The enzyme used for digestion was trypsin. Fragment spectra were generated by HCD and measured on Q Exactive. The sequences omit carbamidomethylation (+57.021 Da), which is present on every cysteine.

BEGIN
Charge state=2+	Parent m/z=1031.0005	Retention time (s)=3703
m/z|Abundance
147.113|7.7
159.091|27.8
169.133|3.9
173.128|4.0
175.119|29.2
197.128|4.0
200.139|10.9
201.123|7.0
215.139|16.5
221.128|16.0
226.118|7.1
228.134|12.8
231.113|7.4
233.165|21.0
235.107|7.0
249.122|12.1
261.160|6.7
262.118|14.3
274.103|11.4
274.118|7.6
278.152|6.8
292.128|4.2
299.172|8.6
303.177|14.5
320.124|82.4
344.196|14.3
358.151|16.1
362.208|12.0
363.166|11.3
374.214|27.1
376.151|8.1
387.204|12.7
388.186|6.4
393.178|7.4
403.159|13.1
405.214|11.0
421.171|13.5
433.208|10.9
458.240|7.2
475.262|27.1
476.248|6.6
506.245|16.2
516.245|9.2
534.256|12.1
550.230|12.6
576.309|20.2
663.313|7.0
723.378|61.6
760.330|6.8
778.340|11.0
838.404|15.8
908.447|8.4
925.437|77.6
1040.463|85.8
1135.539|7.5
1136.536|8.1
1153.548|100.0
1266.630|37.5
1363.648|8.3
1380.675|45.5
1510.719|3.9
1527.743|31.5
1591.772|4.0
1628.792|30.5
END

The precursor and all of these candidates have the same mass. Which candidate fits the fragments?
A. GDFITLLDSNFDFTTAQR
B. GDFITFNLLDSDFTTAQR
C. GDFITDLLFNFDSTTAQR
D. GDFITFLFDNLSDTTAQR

B: GDFITFNLLDSDFTTAQR. Ion types: b and y; matched: 12 for A, 18 for B, 11 for C and 11 for D.

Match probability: 99%
Assigned peaks: y1 (175.119); int IT-H2O (197.128); int NL-CO (200.139); int IT (215.139); int TF-CO (221.128); int NL (228.134); int TF-H2O (231.113); int FI-CO (233.165); int TF (249.122); int FI (261.160); int FN (262.118); a3 (292.128); y2 (303.177); b3 (320.124); int FIT-H2O (344.196); int FIT (362.208); int TFN (363.166); y3 (374.214); a4 (405.214); b4 (433.208); y4-NH3 (458.240); y4 (475.262); int ITFN (476.248); b5-H2O (516.245); b5 (534.256); y5 (576.309); b6-H2O (663.313); y6 (723.378); b7-NH3 (778.340); y7 (838.404); b8 (908.447); y8 (925.437); y9 (1040.463); y10-H2O (1135.539); y10-H2O iso1 (1136.536); y10 (1153.548); y11 (1266.630); y12-NH3 (1363.648); y12 (1380.675); y13-NH3 (1510.719); y13 (1527.743); y14 (1628.792)